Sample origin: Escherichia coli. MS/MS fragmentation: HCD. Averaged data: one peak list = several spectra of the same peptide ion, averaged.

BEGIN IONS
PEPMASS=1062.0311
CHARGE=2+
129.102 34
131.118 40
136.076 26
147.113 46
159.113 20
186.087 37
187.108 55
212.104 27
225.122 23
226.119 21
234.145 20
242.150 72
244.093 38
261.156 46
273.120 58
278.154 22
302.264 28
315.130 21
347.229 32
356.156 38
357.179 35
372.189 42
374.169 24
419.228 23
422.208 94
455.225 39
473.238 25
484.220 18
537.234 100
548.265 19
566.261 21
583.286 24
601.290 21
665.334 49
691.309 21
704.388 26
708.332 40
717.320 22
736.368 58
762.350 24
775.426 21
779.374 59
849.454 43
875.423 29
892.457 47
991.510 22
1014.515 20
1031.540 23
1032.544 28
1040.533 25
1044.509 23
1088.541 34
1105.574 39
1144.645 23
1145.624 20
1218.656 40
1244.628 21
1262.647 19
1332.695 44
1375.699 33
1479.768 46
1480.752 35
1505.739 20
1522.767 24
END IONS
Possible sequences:
1. VSGQTQFNGVNVLAK(+43.01)DGSMK: 0.99
PTMs: carbamylation on K15
Molecular formula: C89H147N27O31S
Intensity explained: 49%
Bonds covered: 13 of 19
Matched peaks: y1-H2O at 129.102, y1 at 147.113, a2 at 159.113, internal GQ at 186.087, b2 at 187.108, b3-H2O at 226.119, internal SGQ at 273.120, y2 at 278.154, b4 at 372.189, internal SGQT at 374.169, y4 at 422.208, b5-H2O at 455.225, b5 at 473.238, y5 at 537.234, b6-H2O at 583.286, b6 at 601.290, y6-NH3 at 691.309, y6 at 708.332, y7-NH3 at 762.350, y7 at 779.374, y8-NH3 at 875.423, y8 at 892.457, y10-NH3 at 1088.541, y10 at 1105.574, y12-NH3 at 1244.628, y13 at 1375.699, y14-NH3 at 1505.739, y14 at 1522.767